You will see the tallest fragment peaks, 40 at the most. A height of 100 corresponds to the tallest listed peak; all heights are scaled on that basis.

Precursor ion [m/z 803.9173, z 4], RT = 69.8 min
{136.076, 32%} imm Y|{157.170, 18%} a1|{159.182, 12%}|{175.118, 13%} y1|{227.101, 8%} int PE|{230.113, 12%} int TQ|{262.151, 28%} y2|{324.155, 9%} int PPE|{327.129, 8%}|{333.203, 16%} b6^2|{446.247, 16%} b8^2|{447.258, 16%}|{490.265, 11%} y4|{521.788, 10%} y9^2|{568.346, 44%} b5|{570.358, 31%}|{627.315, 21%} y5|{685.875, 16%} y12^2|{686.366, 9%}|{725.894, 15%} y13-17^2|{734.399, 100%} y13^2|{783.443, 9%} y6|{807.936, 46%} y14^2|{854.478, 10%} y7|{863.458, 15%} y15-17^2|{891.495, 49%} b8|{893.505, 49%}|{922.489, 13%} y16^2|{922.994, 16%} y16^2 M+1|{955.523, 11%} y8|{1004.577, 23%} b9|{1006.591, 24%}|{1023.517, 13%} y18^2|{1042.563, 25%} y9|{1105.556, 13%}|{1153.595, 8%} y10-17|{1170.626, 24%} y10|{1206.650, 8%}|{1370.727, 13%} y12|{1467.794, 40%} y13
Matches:
  (me2)-K(me2)TPQGPPEIYSDTQFPSLQSTAK(me2)HVESR, probability 0.90
Modifications: dimethylation on the N-terminus, dimethylation on K1 and dimethylation on K23
Chemical formula: C143H226N38O46
Theoretical neutral mass: 3211.6513 Da
Error: -3.5 ppm
Backbone bonds with an ion: 18 of 27
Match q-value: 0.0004
Precursor neutral mass: 3211.640 Da
Order not shown by the fragments: K1-G5, P7-E8, S11-D12, T13-Q14, S17-L18, V25-E26

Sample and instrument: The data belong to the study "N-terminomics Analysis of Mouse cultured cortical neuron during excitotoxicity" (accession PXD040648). The sample originates from Mus musculus. Conditions of this sample: strain: C57BL/6; material: primary cortical neurons (embryonic, 7 days in vitro); medium: neurobasal medium with B27; extract: N-terminal peptide enrichment (TAILS); fraction: fraction 2. Cleaved with trypsin. Which instrument and fragmentation? LTQ Orbitrap and HCD.